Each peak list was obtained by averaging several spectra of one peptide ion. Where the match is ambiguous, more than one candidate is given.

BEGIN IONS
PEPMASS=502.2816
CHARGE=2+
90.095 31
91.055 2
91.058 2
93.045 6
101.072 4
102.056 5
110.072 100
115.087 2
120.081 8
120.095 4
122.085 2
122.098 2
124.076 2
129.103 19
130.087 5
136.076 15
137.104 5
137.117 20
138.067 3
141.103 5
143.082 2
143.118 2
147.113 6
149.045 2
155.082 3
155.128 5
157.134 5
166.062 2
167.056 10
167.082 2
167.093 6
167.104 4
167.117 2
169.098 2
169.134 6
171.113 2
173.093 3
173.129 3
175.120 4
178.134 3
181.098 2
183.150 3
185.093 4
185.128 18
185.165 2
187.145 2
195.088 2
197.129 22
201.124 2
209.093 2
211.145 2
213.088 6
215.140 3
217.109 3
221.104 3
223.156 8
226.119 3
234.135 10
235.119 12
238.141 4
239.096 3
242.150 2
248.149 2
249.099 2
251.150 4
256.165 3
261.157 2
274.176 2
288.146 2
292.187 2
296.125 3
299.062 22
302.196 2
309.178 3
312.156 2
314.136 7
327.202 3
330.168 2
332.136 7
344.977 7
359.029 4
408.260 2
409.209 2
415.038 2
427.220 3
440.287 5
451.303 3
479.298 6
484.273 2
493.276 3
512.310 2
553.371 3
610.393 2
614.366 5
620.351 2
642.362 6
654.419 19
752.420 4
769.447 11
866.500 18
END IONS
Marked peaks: 185.128 is y1, 256.165 is y2, 327.202 is y3, 440.287 is y4, 553.371 is y5, 654.419 is y6, 769.447 is y7, 866.500 is y8, 235.119 is b2, 167.117 is y1-H2O, 752.420 is y7-NH3, 217.109 is b2-H2O, 332.136 is b3-H2O, 493.276 is precursor-H2O^2, 296.125 is int. PDT-H2O, 312.156 is int. DTL-H2O, 314.136 is int. PDT, 330.168 is int. DTL, 427.220 is int. PDTL, 110.072 is imm H
Best hit: HPDTLLAAR[+10.0083]
Match probability: 99%
Intensity explained: 37%
Backbone bonds with an ion: 8 of 8

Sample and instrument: This one is from Escherichia coli. Fragmentation was carried out by HCD.